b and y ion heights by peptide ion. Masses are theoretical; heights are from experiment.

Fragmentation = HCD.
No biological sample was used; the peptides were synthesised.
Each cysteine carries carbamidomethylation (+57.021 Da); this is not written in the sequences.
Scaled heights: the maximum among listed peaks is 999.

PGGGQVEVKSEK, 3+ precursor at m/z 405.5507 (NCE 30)
m/z:397.183 h:999 annotation:b5,
m/z:719.393 h:779 annotation:y6,
m/z:363.187 h:699 annotation:y3,
m/z:590.351 h:589 annotation:y5,
m/z:491.282 h:529 annotation:y4,
m/z:818.462 h:440 annotation:y7,
m/z:559.296 h:410 annotation:y11 2+,
m/z:496.251 h:390 annotation:b6,
m/z:147.113 h:360 annotation:y1,
m/z:269.124 h:230 annotation:b4,
m/z:625.294 h:180 annotation:b7,
m/z:155.081 h:160 annotation:b2,
m/z:295.679 h:130 annotation:y5 2+,
m/z:530.785 h:130 annotation:y10 2+,
m/z:212.103 h:120 annotation:b3,
m/z:502.275 h:110 annotation:y9 2+,
m/z:276.155 h:90 annotation:y2,
m/z:724.362 h:50 annotation:b8,
m/z:246.145 h:30 annotation:y4 2+,
m/z:409.735 h:30 annotation:y7 2+,
m/z:473.764 h:30 annotation:y8 2+,
m/z:534.770 h:30 annotation:b11 2+,
m/z:470.248 h:20 annotation:b10 2+,
m/z:1003.542 h:20 annotation:y9

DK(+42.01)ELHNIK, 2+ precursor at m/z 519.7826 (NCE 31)
m/z:753.425 h:999 annotation:y6,
m/z:624.383 h:619 annotation:y5,
m/z:286.140 h:589 annotation:b2,
m/z:511.299 h:559 annotation:y4,
m/z:374.240 h:430 annotation:y3,
m/z:462.269 h:430 annotation:y7 2+,
m/z:415.182 h:420 annotation:b3,
m/z:147.113 h:390 annotation:y1,
m/z:779.368 h:320 annotation:b6,
m/z:892.452 h:220 annotation:b7,
m/z:665.325 h:160 annotation:b5,
m/z:260.197 h:130 annotation:y2,
m/z:390.188 h:130 annotation:b6 2+,
m/z:528.266 h:40 annotation:b4,
m/z:377.216 h:20 annotation:y6 2+

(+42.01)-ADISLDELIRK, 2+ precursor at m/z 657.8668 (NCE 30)
m/z:973.568 h:999 annotation:y8,
m/z:773.452 h:470 annotation:y6,
m/z:342.166 h:350 annotation:b3,
m/z:543.830 h:340 annotation:y9 2+,
m/z:886.536 h:330 annotation:y7,
m/z:487.287 h:250 annotation:y8 2+,
m/z:429.198 h:240 annotation:b4,
m/z:601.343 h:180 annotation:y10 2+,
m/z:229.082 h:160 annotation:b2,
m/z:303.214 h:140 annotation:y2,
m/z:529.382 h:110 annotation:y4,
m/z:416.298 h:80 annotation:y3,
m/z:443.771 h:60 annotation:y7 2+,
m/z:1086.652 h:50 annotation:y9,
m/z:147.113 h:30 annotation:y1,
m/z:542.282 h:30 annotation:b5,
m/z:657.309 h:30 annotation:b6,
m/z:786.352 h:30 annotation:b7,
m/z:1168.621 h:30 annotation:b10,
m/z:1201.679 h:30 annotation:y10,
m/z:899.436 h:10 annotation:b8

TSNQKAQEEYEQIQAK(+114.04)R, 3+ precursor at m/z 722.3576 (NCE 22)
m/z:616.353 h:999 annotation:y4,
m/z:718.818 h:739 annotation:b12 2+,
m/z:729.437 h:500 annotation:y5,
m/z:488.294 h:450 annotation:y3,
m/z:775.360 h:420 annotation:b13 2+,
m/z:654.789 h:410 annotation:b11 2+,
m/z:857.495 h:350 annotation:y6,
m/z:1016.464 h:210 annotation:b9,
m/z:986.538 h:200 annotation:y7,
m/z:1308.570 h:200 annotation:b11,
m/z:590.267 h:170 annotation:b10 2+,
m/z:839.389 h:170 annotation:b14 2+,
m/z:417.257 h:160 annotation:y2,
m/z:175.119 h:150 annotation:y1,
m/z:704.347 h:150 annotation:y10 2+,
m/z:365.222 h:140 annotation:y5 2+,
m/z:1179.528 h:140 annotation:b10,
m/z:493.773 h:130 annotation:y7 2+,
m/z:508.736 h:120 annotation:b9 2+,
m/z:874.908 h:120 annotation:b15 2+,
m/z:887.422 h:120 annotation:b8,
m/z:995.977 h:100 annotation:b16 2+,
m/z:429.251 h:80 annotation:y6 2+,
m/z:1436.629 h:80 annotation:b12,
m/z:630.321 h:70 annotation:b6,
m/z:575.304 h:50 annotation:y8 2+

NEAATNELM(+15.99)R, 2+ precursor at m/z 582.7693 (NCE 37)
m/z:244.093 h:999 annotation:b2,
m/z:315.130 h:490 annotation:b3,
m/z:779.372 h:190 annotation:y6,
m/z:175.119 h:180 annotation:y1,
m/z:850.409 h:170 annotation:y7,
m/z:921.446 h:150 annotation:y8,
m/z:678.324 h:140 annotation:y5,
m/z:435.238 h:100 annotation:y3,
m/z:564.281 h:80 annotation:y4,
m/z:322.154 h:70 annotation:y2,
m/z:386.167 h:30 annotation:b4,
m/z:487.215 h:30 annotation:b5,
m/z:390.189 h:10 annotation:y6 2+

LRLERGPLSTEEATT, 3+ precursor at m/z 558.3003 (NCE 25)
m/z:726.894 h:999 annotation:b13 2+,
m/z:777.418 h:629 annotation:b14 2+,
m/z:691.375 h:450 annotation:b12 2+,
m/z:120.066 h:300 annotation:y1,
m/z:221.113 h:180 annotation:y2,
m/z:626.854 h:130 annotation:b11 2+,
m/z:562.333 h:20 annotation:b10 2+

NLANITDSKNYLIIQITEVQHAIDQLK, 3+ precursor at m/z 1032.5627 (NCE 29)
m/z:228.134 h:999 annotation:b2,
m/z:1281.680 h:959 annotation:y11,
m/z:526.298 h:629 annotation:b5,
m/z:413.214 h:619 annotation:b4,
m/z:1285.695 h:619 annotation:y22 2+,
m/z:299.171 h:579 annotation:b3,
m/z:824.462 h:569 annotation:y7,
m/z:674.349 h:490 annotation:b12 2+,
m/z:1394.764 h:470 annotation:y12,
m/z:1180.632 h:420 annotation:y10,
m/z:952.521 h:410 annotation:y8,
m/z:1051.589 h:410 annotation:y9,
m/z:1347.690 h:390 annotation:b12,
m/z:388.255 h:380 annotation:y3,
m/z:503.282 h:380 annotation:y4,
m/z:730.891 h:360 annotation:b13 2+,
m/z:687.404 h:330 annotation:y6,
m/z:1522.822 h:330 annotation:y13,
m/z:1177.658 h:320 annotation:y20 2+,
m/z:147.113 h:300 annotation:y1,
m/z:1460.774 h:270 annotation:b13,
m/z:818.457 h:260 annotation:y14 2+,
m/z:1635.906 h:260 annotation:y14,
m/z:641.344 h:230 annotation:y11 2+,
m/z:1234.606 h:220 annotation:b11,
m/z:260.197 h:210 annotation:y2,
m/z:761.915 h:190 annotation:y13 2+,
m/z:1342.237 h:190 annotation:y23 2+,
m/z:851.462 h:180 annotation:b15 2+,
m/z:1240.661 h:180 annotation:b22 2+,
m/z:616.366 h:170 annotation:y5,
m/z:617.807 h:170 annotation:b11 2+,
m/z:1354.716 h:170 annotation:b24 2+,
m/z:1235.171 h:160 annotation:y21 2+,
m/z:697.886 h:150 annotation:y12 2+,
m/z:787.433 h:150 annotation:b14 2+,
m/z:1297.203 h:150 annotation:b23 2+,
m/z:1434.777 h:150 annotation:y25 2+,
m/z:908.004 h:140 annotation:b16 2+,
m/z:742.373 h:120 annotation:b7,
m/z:1573.858 h:120 annotation:b14,
m/z:627.346 h:110 annotation:b6,
m/z:1070.094 h:110 annotation:y18 2+,
m/z:1071.543 h:110 annotation:b10,
m/z:829.405 h:100 annotation:b8,
m/z:1418.746 h:100 annotation:b25 2+,
m/z:1013.073 h:90 annotation:y17 2+,
m/z:412.735 h:80 annotation:y7 2+,
m/z:1023.049 h:80 annotation:b18 2+,
m/z:1205.142 h:80 annotation:b21 2+,
m/z:590.820 h:70 annotation:y10 2+,
m/z:1748.990 h:70 annotation:y15,
m/z:931.541 h:60 annotation:y16 2+,
m/z:1134.141 h:60 annotation:y19 2+,
m/z:476.764 h:50 annotation:y8 2+

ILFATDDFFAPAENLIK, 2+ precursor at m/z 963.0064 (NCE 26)
m/z:784.456 h:999 annotation:y7,
m/z:855.493 h:599 annotation:y8,
m/z:1002.562 h:430 annotation:y9,
m/z:227.175 h:310 annotation:b2,
m/z:374.244 h:220 annotation:b3,
m/z:1149.630 h:170 annotation:y10,
m/z:1379.684 h:170 annotation:y12,
m/z:1480.732 h:160 annotation:y13,
m/z:1264.657 h:140 annotation:y11,
m/z:487.324 h:100 annotation:y4,
m/z:445.281 h:90 annotation:b4,
m/z:776.383 h:90 annotation:b7,
m/z:923.451 h:90 annotation:b8,
m/z:1141.556 h:90 annotation:b10,
m/z:849.922 h:80 annotation:y15 2+,
m/z:1551.769 h:80 annotation:y14,
m/z:260.197 h:70 annotation:y2,
m/z:147.113 h:60 annotation:y1,
m/z:1070.519 h:60 annotation:b9,
m/z:616.366 h:50 annotation:y5,
m/z:373.281 h:40 annotation:y3,
m/z:661.356 h:40 annotation:b6,
m/z:546.329 h:30 annotation:b5,
m/z:687.404 h:30 annotation:y6,
m/z:1698.837 h:30 annotation:y15

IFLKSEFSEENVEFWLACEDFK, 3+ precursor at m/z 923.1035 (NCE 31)
m/z:769.319 h:999 annotation:y6,
m/z:882.403 h:799 annotation:y7,
m/z:1068.482 h:649 annotation:y8,
m/z:698.281 h:579 annotation:y5,
m/z:1215.550 h:470 annotation:y9,
m/z:1344.593 h:370 annotation:y10,
m/z:261.160 h:350 annotation:b2,
m/z:294.181 h:300 annotation:y2,
m/z:1324.642 h:220 annotation:b11,
m/z:409.208 h:190 annotation:y3,
m/z:1210.599 h:180 annotation:b10,
m/z:662.825 h:170 annotation:b11 2+,
m/z:712.359 h:170 annotation:b12 2+,
m/z:865.482 h:160 annotation:b7,
m/z:538.251 h:140 annotation:y4,
m/z:147.113 h:120 annotation:y1,
m/z:1081.556 h:110 annotation:b9,
m/z:1552.753 h:110 annotation:b13,
m/z:605.803 h:100 annotation:b10 2+,
m/z:374.244 h:80 annotation:b3,
m/z:952.514 h:80 annotation:b8,
m/z:718.413 h:70 annotation:b6,
m/z:589.371 h:60 annotation:b5,
m/z:776.880 h:60 annotation:b13 2+,
m/z:1327.610 h:60 annotation:y21 2+,
m/z:1699.821 h:60 annotation:b14,
m/z:295.189 h:50 annotation:b5 2+,
m/z:1443.661 h:50 annotation:y11

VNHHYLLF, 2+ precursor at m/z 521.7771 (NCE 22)
m/z:439.238 h:999 annotation:b7 2+,
m/z:764.384 h:420 annotation:b6,
m/z:166.086 h:310 annotation:y1,
m/z:382.696 h:300 annotation:b6 2+,
m/z:279.170 h:270 annotation:y2,
m/z:877.468 h:180 annotation:b7,
m/z:651.300 h:80 annotation:b5,
m/z:829.436 h:50 annotation:y6,
m/z:488.236 h:40 annotation:b4,
m/z:214.119 h:30 annotation:b2,
m/z:472.243 h:30 annotation:y7 2+,
m/z:415.221 h:10 annotation:y6 2+

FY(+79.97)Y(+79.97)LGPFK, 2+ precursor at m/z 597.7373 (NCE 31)
m/z:1047.399 h:999 annotation:y7,
m/z:448.255 h:989 annotation:y4,
m/z:634.135 h:979 annotation:b3,
m/z:804.369 h:889 annotation:y6,
m/z:391.105 h:749 annotation:b2,
m/z:147.113 h:470 annotation:y1,
m/z:391.234 h:460 annotation:y3,
m/z:561.340 h:330 annotation:y5,
m/z:804.241 h:250 annotation:b5,
m/z:294.181 h:210 annotation:y2,
m/z:747.219 h:110 annotation:b4,
m/z:901.293 h:90 annotation:b6,
m/z:524.203 h:40 annotation:y7 2+

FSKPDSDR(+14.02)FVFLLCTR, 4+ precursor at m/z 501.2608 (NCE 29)
m/z:436.197 h:999 annotation:y3,
m/z:549.281 h:769 annotation:y4,
m/z:670.835 h:689 annotation:b11 2+,
m/z:597.301 h:559 annotation:b10 2+,
m/z:820.417 h:360 annotation:y13 2+,
m/z:727.377 h:290 annotation:b12 2+,
m/z:662.365 h:180 annotation:y5,
m/z:276.167 h:130 annotation:y2,
m/z:547.767 h:120 annotation:b9 2+,
m/z:275.144 h:90 annotation:y4 2+,
m/z:714.377 h:70 annotation:y11 2+,
m/z:175.119 h:60 annotation:y1,
m/z:547.280 h:50 annotation:y13 3+,
m/z:218.602 h:40 annotation:y3 2+,
m/z:365.514 h:40 annotation:b9 3+,
m/z:235.108 h:30 annotation:b2,
m/z:363.203 h:30 annotation:b3,
m/z:398.536 h:30 annotation:b10 3+,
m/z:589.979 h:30 annotation:y14 3+,
m/z:783.919 h:30 annotation:b13 2+,
m/z:809.434 h:30 annotation:y6,
m/z:331.686 h:10 annotation:y5 2+,
m/z:474.233 h:10 annotation:b8 2+,
m/z:618.989 h:10 annotation:y15 3+,
m/z:771.890 h:10 annotation:y12 2+,
m/z:1193.595 h:10 annotation:b10

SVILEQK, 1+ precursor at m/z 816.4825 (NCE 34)
m/z:300.192 h:999 annotation:b3,
m/z:187.108 h:400 annotation:b2,
m/z:517.298 h:400 annotation:y4,
m/z:275.171 h:330 annotation:y2,
m/z:413.276 h:260 annotation:b4,
m/z:404.214 h:220 annotation:y3,
m/z:630.382 h:190 annotation:y5,
m/z:542.318 h:120 annotation:b5,
m/z:147.113 h:80 annotation:y1,
m/z:670.377 h:10 annotation:b6

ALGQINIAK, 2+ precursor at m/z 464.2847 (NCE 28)
m/z:743.441 h:999 annotation:y7,
m/z:185.128 h:220 annotation:b2,
m/z:558.361 h:150 annotation:y5,
m/z:445.277 h:80 annotation:y4,
m/z:686.420 h:70 annotation:y6,
m/z:218.150 h:60 annotation:y2,
m/z:428.766 h:50 annotation:y8 2+,
m/z:147.113 h:30 annotation:y1,
m/z:331.234 h:30 annotation:y3,
m/z:370.208 h:30 annotation:b4,
m/z:597.336 h:30 annotation:b6,
m/z:856.525 h:30 annotation:y8,
m/z:242.150 h:20 annotation:b3